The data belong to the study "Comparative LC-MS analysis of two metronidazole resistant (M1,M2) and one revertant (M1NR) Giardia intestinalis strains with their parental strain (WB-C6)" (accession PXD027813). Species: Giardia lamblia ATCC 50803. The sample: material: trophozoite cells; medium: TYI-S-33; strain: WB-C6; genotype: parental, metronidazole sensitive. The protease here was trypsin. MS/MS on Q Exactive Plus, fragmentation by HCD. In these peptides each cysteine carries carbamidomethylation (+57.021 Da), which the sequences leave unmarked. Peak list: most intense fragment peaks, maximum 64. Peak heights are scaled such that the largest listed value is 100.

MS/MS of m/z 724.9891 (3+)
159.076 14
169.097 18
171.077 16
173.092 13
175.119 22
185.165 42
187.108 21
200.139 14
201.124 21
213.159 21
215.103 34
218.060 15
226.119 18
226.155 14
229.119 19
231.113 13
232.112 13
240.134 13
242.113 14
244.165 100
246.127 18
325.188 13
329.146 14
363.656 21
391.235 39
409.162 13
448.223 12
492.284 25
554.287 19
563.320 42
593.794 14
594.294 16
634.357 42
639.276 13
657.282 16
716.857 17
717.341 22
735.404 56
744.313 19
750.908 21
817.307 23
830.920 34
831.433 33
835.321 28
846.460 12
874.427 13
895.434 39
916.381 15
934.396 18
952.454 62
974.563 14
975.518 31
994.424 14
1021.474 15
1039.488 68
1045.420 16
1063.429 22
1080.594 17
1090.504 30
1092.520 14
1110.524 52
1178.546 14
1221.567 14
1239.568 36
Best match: VDGGSTGTCVEASGCTAATFPK (very high)
Monoisotopic mass: 2171.9463 Da; Error: -0.4 ppm; Precursor neutral mass: 2171.945 Da; Residues whose order the peaks leave open: V1-D2, S5-C9, P21-K22
Peak annotations:
y2 244.17
y10 1039.49
y9 952.45
y7 735.40
y11 1110.52
y6 634.36
y5 563.32
y8 895.43
y3 391.24
y12 1239.57
b2 215.10
b9 835.32
y4 492.28
b9-H2O 817.31
b11 1063.43
a2 187.11
int(VE-CO) 201.12
int(VE) 229.12
b10 934.40
b11-H2O 1045.42
b8-H2O 657.28
b10-H2O 916.38
int(GC) 218.06
y10-H2O 1021.47
int(TG) 159.08
b4 329.15
y11-H2O 1092.52
y2-H2O 226.16
y12-H2O 1221.57
int(TA) 173.09
y8^2+ 448.22